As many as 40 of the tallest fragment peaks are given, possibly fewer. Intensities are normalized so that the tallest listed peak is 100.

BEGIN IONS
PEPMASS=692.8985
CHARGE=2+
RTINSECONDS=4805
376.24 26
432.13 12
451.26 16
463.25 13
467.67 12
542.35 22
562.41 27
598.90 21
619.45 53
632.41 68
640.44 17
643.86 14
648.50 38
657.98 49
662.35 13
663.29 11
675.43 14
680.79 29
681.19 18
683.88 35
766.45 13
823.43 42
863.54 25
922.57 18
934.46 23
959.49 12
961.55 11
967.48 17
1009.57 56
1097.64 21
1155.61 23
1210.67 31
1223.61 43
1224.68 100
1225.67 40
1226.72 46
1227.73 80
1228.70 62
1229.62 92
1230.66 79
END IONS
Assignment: [TMTpro]-ASVGPFAYLR, probability 0.99
Modifications: a TMTpro tag on the N-terminus | Calculated mass: 1383.7835 Da | Bonds covered: 8 of 9 | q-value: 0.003 | Taxon: Streptomyces formicae | Precursor neutral mass: 1383.782 Da | Order taken from the database: P5-F6
Matched peaks: 376.24: b1 | 451.26: y3 | 463.25: b2 | 562.41: b3 | 619.45: b4 | 683.88: prec-H2O++ | 766.45: y6 | 823.43: y7 | 863.54: b6 | 922.57: y8 | 934.46: b7 | 1009.57: y9 | 1097.64: b8 | 1210.67: b9

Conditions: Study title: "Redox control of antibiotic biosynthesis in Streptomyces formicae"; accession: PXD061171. Species: Streptomyces formicae. Sample conditions: material: whole-cell biomass; medium: SFM agar; time: 5 days growth. The proteins had been digested by trypsin. For these measurements the instrument was Orbitrap Eclipse and fragmentation was done by CID. Fragment masses are of low resolution, good to about 0.5 m/z.